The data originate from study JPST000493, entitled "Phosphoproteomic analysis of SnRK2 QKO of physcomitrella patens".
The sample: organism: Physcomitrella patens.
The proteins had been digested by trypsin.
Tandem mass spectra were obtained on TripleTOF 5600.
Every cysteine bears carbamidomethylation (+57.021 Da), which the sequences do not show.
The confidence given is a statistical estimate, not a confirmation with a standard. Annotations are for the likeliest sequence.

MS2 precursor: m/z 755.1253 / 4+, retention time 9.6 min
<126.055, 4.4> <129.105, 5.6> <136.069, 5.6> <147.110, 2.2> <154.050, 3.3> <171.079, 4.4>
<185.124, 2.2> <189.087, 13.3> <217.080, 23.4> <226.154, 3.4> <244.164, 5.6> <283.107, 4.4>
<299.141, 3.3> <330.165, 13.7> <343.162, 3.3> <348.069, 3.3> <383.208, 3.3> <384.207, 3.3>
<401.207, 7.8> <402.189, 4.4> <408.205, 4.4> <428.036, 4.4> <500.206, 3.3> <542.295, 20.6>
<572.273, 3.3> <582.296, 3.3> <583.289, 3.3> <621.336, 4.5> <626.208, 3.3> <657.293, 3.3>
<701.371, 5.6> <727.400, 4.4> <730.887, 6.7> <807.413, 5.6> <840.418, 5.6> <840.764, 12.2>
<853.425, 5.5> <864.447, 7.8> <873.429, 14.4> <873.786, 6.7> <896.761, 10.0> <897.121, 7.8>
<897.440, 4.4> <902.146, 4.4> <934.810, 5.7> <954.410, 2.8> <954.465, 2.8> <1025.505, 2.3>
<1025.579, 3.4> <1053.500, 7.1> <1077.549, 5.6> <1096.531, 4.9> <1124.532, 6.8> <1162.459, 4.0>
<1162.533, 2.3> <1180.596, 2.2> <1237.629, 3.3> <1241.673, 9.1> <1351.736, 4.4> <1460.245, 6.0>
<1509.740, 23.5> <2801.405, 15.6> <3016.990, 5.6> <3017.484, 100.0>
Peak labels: {"147.110": "y1", "189.087": "a2", "217.080": "b2", "226.154": "y2-H2O", "244.164": "y2", "330.165": "b3", "401.207": "b4", "542.295": "y5", "621.336": "y12-H3PO4 2+", "727.400": "y7", "896.761": "y25 3+", "1025.579": "y10", "1241.673": "y12-H3PO4", "2801.405": "y26"}
Leading candidate: SELAVTPRPEDGSNPKFS[Phospho]GQLGKPSNPK - 85%; or another sequence or form - 15%
Calculated monoisotopic mass: 3016.4655 Da
Intensity explained: 28%
Backbone bonds with an ion: 8 of 27
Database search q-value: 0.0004
Measured neutral mass: 3016.472 Da
Residues the ladder does not order: S1-E2, V5-S18, G19-L21, G22-K23, P24-N26